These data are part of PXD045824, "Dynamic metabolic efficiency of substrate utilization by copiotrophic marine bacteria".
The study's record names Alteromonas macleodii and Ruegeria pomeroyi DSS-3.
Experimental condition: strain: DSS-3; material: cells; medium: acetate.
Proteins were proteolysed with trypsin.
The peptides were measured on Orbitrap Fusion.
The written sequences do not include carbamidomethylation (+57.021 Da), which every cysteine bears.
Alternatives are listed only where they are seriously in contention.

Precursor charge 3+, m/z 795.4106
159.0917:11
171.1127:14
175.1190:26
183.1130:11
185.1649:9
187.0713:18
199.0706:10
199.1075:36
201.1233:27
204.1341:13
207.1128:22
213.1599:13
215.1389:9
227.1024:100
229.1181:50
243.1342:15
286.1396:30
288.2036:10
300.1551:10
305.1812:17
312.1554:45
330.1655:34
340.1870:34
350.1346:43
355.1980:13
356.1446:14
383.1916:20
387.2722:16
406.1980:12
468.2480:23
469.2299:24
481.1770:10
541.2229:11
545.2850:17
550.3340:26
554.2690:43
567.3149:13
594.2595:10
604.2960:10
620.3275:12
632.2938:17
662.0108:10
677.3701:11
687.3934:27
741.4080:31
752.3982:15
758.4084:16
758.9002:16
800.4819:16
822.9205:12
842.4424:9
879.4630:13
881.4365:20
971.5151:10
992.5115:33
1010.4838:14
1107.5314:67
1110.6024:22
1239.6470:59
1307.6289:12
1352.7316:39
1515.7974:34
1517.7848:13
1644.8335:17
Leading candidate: IDTAPEIEYIEN[-17.0265]GGVLHYVLR (moderate)
Observed mass: 2383.210 Da
Peak annotations:
175.1190  y1
201.1233  a2
229.1181  b2
288.2036  y2
312.1554  b3-H2O
330.1655  b3
340.1870  internal PEI
383.1916  b4-H2O
387.2722  y3
406.1980  internal IEY
469.2299  internal PEIE
550.3340  y4
620.3275  y11 2+
632.2938  internal PEIEY
687.3934  y5
800.4819  y6
822.9205  y14 2+
879.4630  y15 2+
992.5115  y17 2+
1110.6024  y10
1239.6470  y11
1352.7316  y12
1515.7974  y13
1644.8335  y14